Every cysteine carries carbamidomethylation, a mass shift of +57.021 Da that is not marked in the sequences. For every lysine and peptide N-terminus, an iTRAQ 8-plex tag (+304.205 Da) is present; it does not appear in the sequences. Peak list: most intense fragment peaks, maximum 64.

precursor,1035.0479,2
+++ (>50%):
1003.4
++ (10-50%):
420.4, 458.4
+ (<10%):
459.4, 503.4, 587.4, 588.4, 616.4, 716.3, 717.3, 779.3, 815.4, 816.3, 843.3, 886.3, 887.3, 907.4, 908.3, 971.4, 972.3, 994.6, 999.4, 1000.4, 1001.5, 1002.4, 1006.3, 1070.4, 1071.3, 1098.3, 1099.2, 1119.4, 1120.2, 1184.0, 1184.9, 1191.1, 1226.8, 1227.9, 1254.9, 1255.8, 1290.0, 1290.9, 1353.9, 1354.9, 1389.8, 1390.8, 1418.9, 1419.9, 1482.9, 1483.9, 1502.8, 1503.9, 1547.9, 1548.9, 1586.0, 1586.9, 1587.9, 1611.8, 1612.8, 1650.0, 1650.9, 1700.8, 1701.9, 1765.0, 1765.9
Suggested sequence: DM[Oxidation]LYQVLAVEEPSVR (almost certain, 99%)
Modified residues: oxidation on M2
Elemental formula: C84[13C]7H149N22[15N]O29S
Monoisotopic mass: 2068.0817 Da
Error: -0.2 ppm
Explained intensity: 37%
Cleavages seen: 10 of 14
Order not fixed by the main ion series: A8-V9, P12-R15
Ion assignments: 458.4 is y4, 420.4 is b1, 886.3 is y8, 1389.8 is y12, 587.4 is y5, 999.4 is y9, 716.3 is y6, 1000.4 is y9 13C, 1390.8 is y12 13C, 887.3 is y8 13C, 971.4 is b5, 1611.8 is b11, 1070.4 is b6, 588.4 is y5 13C, 459.4 is y4 13C, 1612.8 is b11 13C, 1502.8 is y13, 1071.3 is b6 13C, 843.3 is b4, 717.3 is y6 13C, 1353.9 is b9, 1354.9 is b9 13C, 1482.9 is b10, 1650.9 is y14 13C, 1650.0 is y14, 1483.9 is b10 13C, 1503.9 is y13 13C, 972.3 is b5 13C

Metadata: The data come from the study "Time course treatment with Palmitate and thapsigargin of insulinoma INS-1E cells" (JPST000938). Taxon: Rattus rattus. The sample: material: INS-1E insulinoma cells; strain: INS-1E. Digestion was done with trypsin. Acquisition: CID on LTQ Orbitrap Velos. MS2 resolution: low (0.5 m/z tolerance).